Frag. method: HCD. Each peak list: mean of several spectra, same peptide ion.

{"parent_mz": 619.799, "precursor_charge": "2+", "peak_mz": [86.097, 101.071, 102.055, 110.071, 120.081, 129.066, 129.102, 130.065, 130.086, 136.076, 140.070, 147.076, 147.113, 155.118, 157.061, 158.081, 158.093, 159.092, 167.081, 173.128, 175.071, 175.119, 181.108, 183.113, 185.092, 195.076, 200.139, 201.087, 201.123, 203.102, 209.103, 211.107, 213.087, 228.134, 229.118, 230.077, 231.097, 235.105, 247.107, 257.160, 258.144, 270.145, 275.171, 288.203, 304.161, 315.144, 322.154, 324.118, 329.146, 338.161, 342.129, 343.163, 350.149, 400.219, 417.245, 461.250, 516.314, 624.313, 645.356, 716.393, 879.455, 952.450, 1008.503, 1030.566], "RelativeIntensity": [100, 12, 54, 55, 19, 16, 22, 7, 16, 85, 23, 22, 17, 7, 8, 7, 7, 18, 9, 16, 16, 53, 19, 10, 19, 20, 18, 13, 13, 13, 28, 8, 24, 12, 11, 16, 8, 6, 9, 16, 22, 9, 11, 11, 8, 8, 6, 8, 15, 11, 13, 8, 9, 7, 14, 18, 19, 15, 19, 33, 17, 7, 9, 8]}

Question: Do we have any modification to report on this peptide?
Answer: The answer is no.

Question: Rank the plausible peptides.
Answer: ETEYAEVLER
Estimated confidence: 99%
Other candidates: none

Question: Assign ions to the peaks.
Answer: y1 +R at 175.119, y2 +E at 304.161, y3 +L at 417.245, y4 +V at 516.314, y5 +E at 645.356, y6 +A at 716.393, y7 +Y at 879.455, y8 +E at 1008.503, b2 +ET at 231.097, y1-NH3 at 158.093, y3-NH3 at 400.219, b2-H2O at 213.087, b3-H2O at 342.129, a1 at 102.055, a2 at 203.102, int AE at 201.087, int EV-CO at 201.123, int EV-H2O at 211.107, int EV at 229.118, int YA at 235.105, imm(L/I) at 86.097, imm(Y) at 136.076

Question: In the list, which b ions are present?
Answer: b2.